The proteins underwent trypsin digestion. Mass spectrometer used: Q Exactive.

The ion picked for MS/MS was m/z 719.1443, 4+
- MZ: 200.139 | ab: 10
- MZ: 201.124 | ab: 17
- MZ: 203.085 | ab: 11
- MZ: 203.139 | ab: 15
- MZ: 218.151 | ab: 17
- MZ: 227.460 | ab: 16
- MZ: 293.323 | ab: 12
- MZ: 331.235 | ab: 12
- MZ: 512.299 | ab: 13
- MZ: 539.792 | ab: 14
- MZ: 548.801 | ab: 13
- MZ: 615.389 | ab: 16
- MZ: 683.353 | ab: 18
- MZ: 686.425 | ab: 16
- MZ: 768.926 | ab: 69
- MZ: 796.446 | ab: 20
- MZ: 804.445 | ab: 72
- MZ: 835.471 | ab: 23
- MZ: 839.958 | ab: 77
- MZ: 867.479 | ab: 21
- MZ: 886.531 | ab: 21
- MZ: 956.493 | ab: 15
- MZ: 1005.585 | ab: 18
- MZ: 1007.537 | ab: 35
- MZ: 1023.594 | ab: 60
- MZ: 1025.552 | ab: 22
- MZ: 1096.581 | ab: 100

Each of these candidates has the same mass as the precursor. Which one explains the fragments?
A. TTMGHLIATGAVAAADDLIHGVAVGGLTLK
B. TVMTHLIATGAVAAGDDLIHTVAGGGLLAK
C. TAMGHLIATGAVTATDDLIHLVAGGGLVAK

B

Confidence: high
Peak annotations: y2-H2O = 200.14 | b2 = 201.12 | y2 = 218.15 | y3 = 331.24 | y11^2+ = 512.30 | b11-H2O^2+ = 539.79 | b11^2+ = 548.80 | y7 = 615.39 | b6 = 683.35 | y8 = 686.43 | y16^2+ = 768.93 | b7 = 796.45 | y17^2+ = 804.45 | y18^2+ = 839.96 | b8 = 867.48 | y10 = 886.53 | y11-H2O = 1005.59 | b10-H2O = 1007.54 | y11 = 1023.59 | b10 = 1025.55 | b11 = 1096.58